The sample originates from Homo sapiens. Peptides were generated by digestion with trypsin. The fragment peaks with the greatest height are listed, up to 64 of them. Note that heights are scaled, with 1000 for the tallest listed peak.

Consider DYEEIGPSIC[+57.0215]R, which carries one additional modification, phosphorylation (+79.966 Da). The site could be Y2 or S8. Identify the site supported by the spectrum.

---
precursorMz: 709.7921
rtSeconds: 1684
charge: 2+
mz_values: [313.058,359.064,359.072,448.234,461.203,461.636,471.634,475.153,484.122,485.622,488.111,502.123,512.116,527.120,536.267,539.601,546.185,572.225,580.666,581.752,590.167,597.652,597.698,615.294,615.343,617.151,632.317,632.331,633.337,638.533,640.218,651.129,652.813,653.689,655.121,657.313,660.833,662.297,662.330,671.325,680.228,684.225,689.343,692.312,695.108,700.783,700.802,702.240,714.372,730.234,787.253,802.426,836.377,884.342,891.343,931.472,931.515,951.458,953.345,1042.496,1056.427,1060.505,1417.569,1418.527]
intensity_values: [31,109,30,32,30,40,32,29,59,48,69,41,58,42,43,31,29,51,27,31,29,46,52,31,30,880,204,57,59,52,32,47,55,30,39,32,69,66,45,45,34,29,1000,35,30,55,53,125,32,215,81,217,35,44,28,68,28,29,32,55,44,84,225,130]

The fragment evidence, b4 at 617.151, y6 at 689.343 and y7 at 802.426, agrees with Y2 but not with S8. Localized to Y2: DY[+79.9663]EEIGPSIC[+57.0215]R.

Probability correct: 99%
Fragment assignments:
| m/z | ion |
|---|---|
| 689.343 | y6 |
| 617.151 | b4 |
| 802.426 | y7 |
| 730.234 | b5 |
| 632.317 | y5 |
| 702.240 | a5 |
| 359.064 | b2 |
| 1060.505 | y9 |
| 787.253 | b6 |
| 488.111 | b3 |
| 931.472 | y8 |
| 700.783 | p-H2O++ |
| 1042.496 | y9-H2O |
| 671.325 | y6-H2O |
| 502.123 | int Y[+79.9663]EE |
| 953.345 | b8-H2O |
| 448.234 | y3 |
| 615.294 | y5-NH3 |